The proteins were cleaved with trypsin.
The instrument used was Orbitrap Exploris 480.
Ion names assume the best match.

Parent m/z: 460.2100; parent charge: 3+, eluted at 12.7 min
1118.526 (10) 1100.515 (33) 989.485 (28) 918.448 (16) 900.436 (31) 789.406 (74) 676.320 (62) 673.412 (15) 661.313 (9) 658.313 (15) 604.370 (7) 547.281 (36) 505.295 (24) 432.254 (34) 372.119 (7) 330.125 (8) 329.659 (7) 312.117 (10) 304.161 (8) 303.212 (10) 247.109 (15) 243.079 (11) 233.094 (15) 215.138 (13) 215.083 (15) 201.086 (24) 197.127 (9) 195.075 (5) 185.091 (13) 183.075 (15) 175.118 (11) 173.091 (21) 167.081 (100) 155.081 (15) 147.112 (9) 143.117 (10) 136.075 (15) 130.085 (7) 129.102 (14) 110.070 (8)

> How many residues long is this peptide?
11 amino acid residues.

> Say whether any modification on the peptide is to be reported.
No.

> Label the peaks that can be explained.
147.112 → y1+
303.212 → y2+
432.254 → y3+
547.281 → y4+
676.320 → y5+
789.406 → y6+
918.448 → y7+
989.485 → y8+
1118.526 → y9+
129.102 → y1-H2O+
130.085 → y1-NH3+
658.313 → y5-H2O+
329.659 → y5-H2O++
900.436 → y7-H2O+
1100.515 → y9-H2O+
243.079 → b2-H2O+
372.119 → b3-H2O+
233.094 → a2+
173.091 → EA-CO internal
183.075 → EA-H2O internal
201.086 → EA internal

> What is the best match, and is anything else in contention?
EMEAELEDERK, probability 99%

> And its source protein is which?
Myosin-9 (Myh9, Q8VDD5), residues 1593 to 1603.

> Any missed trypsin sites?
Missed sites: 1, after R10.